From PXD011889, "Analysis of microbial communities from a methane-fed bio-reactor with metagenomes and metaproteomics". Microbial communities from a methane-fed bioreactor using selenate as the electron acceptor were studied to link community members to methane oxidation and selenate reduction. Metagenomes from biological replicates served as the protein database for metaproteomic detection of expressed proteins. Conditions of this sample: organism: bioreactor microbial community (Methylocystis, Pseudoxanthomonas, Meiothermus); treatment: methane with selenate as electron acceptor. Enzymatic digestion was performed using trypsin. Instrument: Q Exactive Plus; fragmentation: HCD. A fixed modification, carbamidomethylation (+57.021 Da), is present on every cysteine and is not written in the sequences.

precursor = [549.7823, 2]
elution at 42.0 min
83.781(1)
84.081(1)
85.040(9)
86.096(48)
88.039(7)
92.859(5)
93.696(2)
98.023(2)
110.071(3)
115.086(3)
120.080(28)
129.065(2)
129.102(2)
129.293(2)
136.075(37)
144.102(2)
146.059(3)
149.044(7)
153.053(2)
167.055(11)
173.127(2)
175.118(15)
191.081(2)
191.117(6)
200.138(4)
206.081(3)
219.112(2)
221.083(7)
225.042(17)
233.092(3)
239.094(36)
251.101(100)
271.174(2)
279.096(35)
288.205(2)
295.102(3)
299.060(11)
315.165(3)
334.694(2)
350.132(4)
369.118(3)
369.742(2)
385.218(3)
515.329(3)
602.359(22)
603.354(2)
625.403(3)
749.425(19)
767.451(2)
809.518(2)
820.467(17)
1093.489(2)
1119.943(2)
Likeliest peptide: DYAFSINLR [99%]
Modifications: none | Molecular formula: C50H75N13O15 | Calculated monoisotopic mass: 1097.5506 Da | Neutral mass: 1097.550 Da | Order taken from the database: D1-Y2, I6-N7
Matched peaks: a2 251.101 | imm(L/I) 86.096 | imm(Y) 136.075 | b2 279.096 | imm(F) 120.080 | y5 602.359 | y6 749.425 | y7 820.467 | y1 175.118 | a1 88.039 | internal-AF-28 191.117 | b3 350.132 | y4 515.329 | y3-17 385.218 | internal-SIN 315.165 | y2 288.205 | y2-17 271.174 | internal-AF 219.112